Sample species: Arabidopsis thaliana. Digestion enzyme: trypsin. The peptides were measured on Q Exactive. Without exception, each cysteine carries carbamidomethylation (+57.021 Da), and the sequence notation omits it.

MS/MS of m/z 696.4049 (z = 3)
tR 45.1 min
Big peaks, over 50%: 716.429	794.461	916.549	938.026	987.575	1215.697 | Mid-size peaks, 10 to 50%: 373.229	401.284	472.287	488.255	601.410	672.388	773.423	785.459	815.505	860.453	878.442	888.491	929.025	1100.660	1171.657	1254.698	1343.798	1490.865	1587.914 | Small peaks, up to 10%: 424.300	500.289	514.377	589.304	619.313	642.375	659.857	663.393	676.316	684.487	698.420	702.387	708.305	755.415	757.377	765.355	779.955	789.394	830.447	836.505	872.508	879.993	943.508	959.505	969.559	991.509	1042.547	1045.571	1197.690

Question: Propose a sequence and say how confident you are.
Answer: LVVGMPFKDLATVDSILLR
Certainty: very high
Alternative assignments: none

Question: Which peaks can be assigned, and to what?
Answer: 401.284 = y_3, 514.377 = y_4, 601.410 = y_5, 716.429 = y_6, 815.505 = y_7, 916.549 = y_8, 987.575 = y_9, 1100.660 = y_10, 1215.697 = y_11, 1343.798 = y_12, 672.388 = y_12 2+, 1490.865 = y_13, 1587.914 = y_14, 794.461 = y_14 2+, 888.491 = y_16 2+, 938.026 = y_17 2+, 500.289 = b_5, 872.508 = b_8, 1171.657 = b_11, 698.420 = y_6-H2O, 969.559 = y_9-H2O, 1197.690 = y_11-H2O, 663.393 = y_12-H2O 2+, 785.459 = y_14-H2O 2+, 879.993 = y_16-NH3 2+, 929.025 = y_17-H2O 2+, 1254.698 = b_12-H2O, 488.255 = PFKD internal

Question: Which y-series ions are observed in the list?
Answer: y3, y4, y5, y6, y7, y8, y9, y10, y11, y12, y13, y14, y16 and y17.

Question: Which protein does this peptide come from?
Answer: 4-hydroxy-3-methylbut-2-en-1-yl diphosphate synthase (ferredoxin), chloroplastic (ISPG, F4K0E8), residues 437 to 455 (other genes whose proteins hold it: 2).

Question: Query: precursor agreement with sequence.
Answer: Expected m/z 696.4026; deviation +3.3 ppm.